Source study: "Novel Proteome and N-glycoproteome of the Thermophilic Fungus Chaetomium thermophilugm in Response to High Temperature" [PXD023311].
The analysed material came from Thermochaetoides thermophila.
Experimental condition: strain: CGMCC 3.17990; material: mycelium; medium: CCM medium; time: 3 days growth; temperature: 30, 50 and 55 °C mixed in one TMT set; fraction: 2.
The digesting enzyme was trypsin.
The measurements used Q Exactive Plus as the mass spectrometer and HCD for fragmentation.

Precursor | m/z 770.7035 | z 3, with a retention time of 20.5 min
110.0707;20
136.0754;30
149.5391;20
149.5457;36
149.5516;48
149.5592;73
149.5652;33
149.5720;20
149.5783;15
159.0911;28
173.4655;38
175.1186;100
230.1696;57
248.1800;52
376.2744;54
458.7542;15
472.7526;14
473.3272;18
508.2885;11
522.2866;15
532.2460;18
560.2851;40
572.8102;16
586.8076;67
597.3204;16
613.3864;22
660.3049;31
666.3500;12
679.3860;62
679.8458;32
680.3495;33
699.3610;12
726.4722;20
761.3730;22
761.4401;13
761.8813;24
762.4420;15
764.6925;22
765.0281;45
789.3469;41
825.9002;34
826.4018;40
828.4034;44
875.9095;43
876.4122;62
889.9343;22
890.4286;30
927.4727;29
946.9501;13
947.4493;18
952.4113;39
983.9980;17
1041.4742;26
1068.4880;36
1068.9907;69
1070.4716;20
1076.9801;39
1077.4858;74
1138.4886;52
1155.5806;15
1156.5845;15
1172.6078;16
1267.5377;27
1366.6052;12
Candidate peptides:
1) (+229.16)-TNDREVVEWYEQNQDR	0.99
PTMs: a TMT 6/10/11-plex tag on the N-terminus; Molecular formula: C95[13C]4H149N28[15N]O35; Calculated monoisotopic mass: 2309.0875 Da; Share of listed intensity explained: 61%; Cleavages seen: 10 of 15; Protein match: Acetyl-CoA carboxylase-like protein (CTHT_0021690, G0S3L5); Protein positions: 2224-2239; Organism: Chaetomium thermophilum; Neutral mass: 2309.089 Da
Peak labels:
175.12 y1
532.25 y4
660.30 y5
789.35 y6
952.41 y7
1138.49 y8
1267.54 y9
1366.61 y10
875.91 y13 2+
560.29 b3
472.75 b6 2+
522.29 b7 2+
1172.61 b8
586.81 b8 2+
679.85 b9 2+
761.37 b10 2+
825.90 b11 2+
889.93 b12 2+
946.95 b13 2+
1068.49 b15 2+
699.36 b4-NH3
828.40 b5-NH3
927.47 b6-NH3
1155.58 b8-NH3
764.69 prec-H2O 3+
765.03 prec-NH3 3+
136.08 Imm-Y
159.09 Imm-W
230.17 intact tag
680.35 b9 2+ isotope
761.88 b10 2+ isotope
826.40 b11 2+ isotope
876.41 y13 2+ isotope
890.43 b12 2+ isotope
947.45 b13 2+ isotope
1068.99 b15 2+ isotope
1156.58 b8-NH3 isotope